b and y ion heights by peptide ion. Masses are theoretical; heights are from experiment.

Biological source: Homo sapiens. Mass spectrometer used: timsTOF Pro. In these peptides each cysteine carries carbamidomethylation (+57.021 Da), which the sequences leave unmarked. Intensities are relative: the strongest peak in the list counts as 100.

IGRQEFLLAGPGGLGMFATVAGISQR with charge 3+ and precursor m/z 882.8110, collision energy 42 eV
390.210 98 y3
560.315 34 y5
584.315 62 b5
631.352 100 y6
648.857 23 b13++
675.864 66 y13++
705.399 50 b14++
730.421 48 y7
731.383 91 b6
781.411 54 y16++
809.922 77 y17++
831.468 69 y8
844.468 56 b7
902.505 53 y9
908.482 57 b18++
957.552 60 b8
958.525 46 y20++
1028.589 61 b9
1049.574 91 y10
1085.610 47 b10
1180.614 33 y11
1237.636 33 y12
1238.660 27 y24++
1239.684 71 b12
1296.706 43 b13
1409.790 52 b14

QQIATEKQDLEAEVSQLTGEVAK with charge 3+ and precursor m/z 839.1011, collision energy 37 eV
423.240 75 y8++
441.246 55 b4
464.248 35 b8++
503.282 78 y5
516.290 58 y10++
521.762 39 b9++
542.293 40 b5
578.304 61 b10++
604.330 32 y6
616.330 50 y12++
671.336 51 b6
678.344 100 b12++
717.414 44 y7
742.865 46 b13++
792.399 48 b14++
799.431 5 b7
835.915 58 b15++
845.473 37 y8
899.945 52 b16++
922.984 24 y17++
927.489 23 b8
932.505 70 y9
956.487 41 b17++
987.505 30 y18++
1031.573 26 y10
1038.029 59 y19++
1042.516 40 b9
1073.547 41 y20++
1130.089 36 y21++
1149.577 39 b21++
1160.616 28 y11
1185.095 34 b22++
1231.653 36 y12
1360.695 24 y13

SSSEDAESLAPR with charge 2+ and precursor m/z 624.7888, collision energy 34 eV
272.172 72 y2
343.209 73 y3
456.293 71 y4
543.325 100 y5
577.210 27 b6
672.367 51 y6
706.253 75 b7
743.405 55 y7
858.432 85 y8
987.474 63 y9
1074.506 38 y10
1161.538 45 y11

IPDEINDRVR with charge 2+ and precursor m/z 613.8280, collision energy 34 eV
274.187 95 y2
430.288 85 y3
455.214 84 b4
545.315 100 y4
568.298 100 b5
797.368 45 b7
953.469 76 b8
1016.512 41 y8

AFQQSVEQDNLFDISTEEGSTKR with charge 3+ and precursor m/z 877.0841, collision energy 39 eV
219.113 76 b2
347.171 38 b3
548.315 81 y5
562.262 47 b5
611.799 58 y11++
661.330 54 b6
806.400 83 y7
856.410 100 y15++
907.448 54 y8
920.440 74 y16++
984.961 59 y17++
994.480 67 y9
1034.495 64 y18++
1078.011 69 y19++
1107.564 29 y10
1142.040 49 y20++
1206.070 34 y21++

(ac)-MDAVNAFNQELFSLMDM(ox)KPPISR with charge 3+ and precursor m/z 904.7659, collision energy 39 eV
289.085 100 b2
360.122 47 b3
459.191 46 b4
545.773 52 y9++
569.341 32 y5
573.234 47 b5
644.271 43 b6
775.907 43 y13++
844.471 40 y7
959.498 36 y8
961.479 47 y16++
1035.013 40 y17++
1070.532 42 y18++
1127.553 26 y19++
1177.088 56 y20++
1203.622 46 y10
1270.120 40 y22++
1290.654 53 y11

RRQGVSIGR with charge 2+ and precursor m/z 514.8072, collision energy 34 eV
232.140 9 y2
432.257 10 y4
441.268 100 b3
531.325 5 y5
684.390 4 b6
716.405 7 y7
797.474 4 b7
854.495 2 b8
872.506 14 y8

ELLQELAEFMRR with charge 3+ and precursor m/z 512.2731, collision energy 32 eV
305.168 100 y4++
461.750 76 y7++
590.301 91 y9++
609.329 69 y4
646.843 70 y10++
738.372 69 y5
809.409 65 y6
1051.535 17 y8

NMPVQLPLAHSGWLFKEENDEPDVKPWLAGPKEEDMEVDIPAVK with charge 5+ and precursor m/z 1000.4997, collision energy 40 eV
570.270 100 b5
642.382 43 y6
683.354 59 b6
870.493 46 y8
1374.646 60 y12

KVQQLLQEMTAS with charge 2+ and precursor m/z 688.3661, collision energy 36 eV
356.229 32 b3
484.288 72 b4
597.372 54 b5
710.456 100 b6
838.515 43 b7
967.557 60 b8
1199.645 66 b10

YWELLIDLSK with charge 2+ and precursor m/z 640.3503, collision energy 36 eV
347.229 37 y3
350.150 71 b2
462.256 34 y4
479.193 44 b3
575.340 42 y5
688.424 37 y6
801.508 100 y7
930.551 63 y8
1116.630 25 y9

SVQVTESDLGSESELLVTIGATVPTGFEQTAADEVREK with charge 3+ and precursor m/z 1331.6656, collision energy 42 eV
315.166 90 b3
644.325 46 b6
731.357 66 b7
839.408 100 y15++
846.384 17 b8
917.469 26 y8
1003.495 57 y19++

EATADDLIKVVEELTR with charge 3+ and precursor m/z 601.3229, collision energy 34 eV
389.251 36 y3
487.287 29 y8++
518.293 48 y4
543.830 27 y9++
600.372 31 y10++
603.226 22 b6
647.336 81 y5
657.885 18 y11++
715.398 21 y12++
716.310 12 b7
746.404 100 y6
750.917 42 y13++
801.441 33 y14++
829.394 18 b8
836.959 28 y15++
845.473 78 y7
973.568 65 y8
1086.652 14 y9
1199.736 31 y10